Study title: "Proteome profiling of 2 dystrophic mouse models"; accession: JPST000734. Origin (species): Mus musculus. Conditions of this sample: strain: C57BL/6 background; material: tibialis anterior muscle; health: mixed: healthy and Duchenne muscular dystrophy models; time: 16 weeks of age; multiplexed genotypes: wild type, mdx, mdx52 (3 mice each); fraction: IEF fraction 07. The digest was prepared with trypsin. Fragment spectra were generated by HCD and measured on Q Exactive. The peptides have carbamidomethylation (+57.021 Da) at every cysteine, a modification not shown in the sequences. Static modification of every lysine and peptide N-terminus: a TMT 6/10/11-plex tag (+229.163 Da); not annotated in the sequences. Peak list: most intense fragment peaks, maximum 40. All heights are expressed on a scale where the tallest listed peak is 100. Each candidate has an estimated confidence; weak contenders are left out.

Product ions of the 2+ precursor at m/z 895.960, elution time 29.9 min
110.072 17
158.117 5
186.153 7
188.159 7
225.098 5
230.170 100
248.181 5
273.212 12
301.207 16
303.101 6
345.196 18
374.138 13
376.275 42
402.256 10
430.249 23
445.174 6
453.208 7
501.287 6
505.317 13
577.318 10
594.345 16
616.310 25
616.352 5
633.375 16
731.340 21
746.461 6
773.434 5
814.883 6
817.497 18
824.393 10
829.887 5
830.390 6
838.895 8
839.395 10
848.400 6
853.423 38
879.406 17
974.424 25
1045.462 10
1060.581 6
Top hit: AEAN(deam)DQDAIQEK
Confidence: 99%
Modifications: deamidation on N4
Elemental formula: C69[13C]8H125N17[15N]2O29
Bond coverage: 10 of 11
Protein: Myotilin (Myot, Q9JIF9)
Residues: 233-244
Organism: Mus musculus
Stretches of unproven order: Q6-D7
Fragment ions:
tag ion 230.170
a1 273.212
b1 301.207
y1 376.275
a2 402.256
b2 430.249
b3 501.287
y2 505.317
b4 616.310
y3-NH3 616.352
y3 633.375
b5 731.340
y4 746.461
y5 817.497
b7 974.424
b8 1045.462
y7 1060.581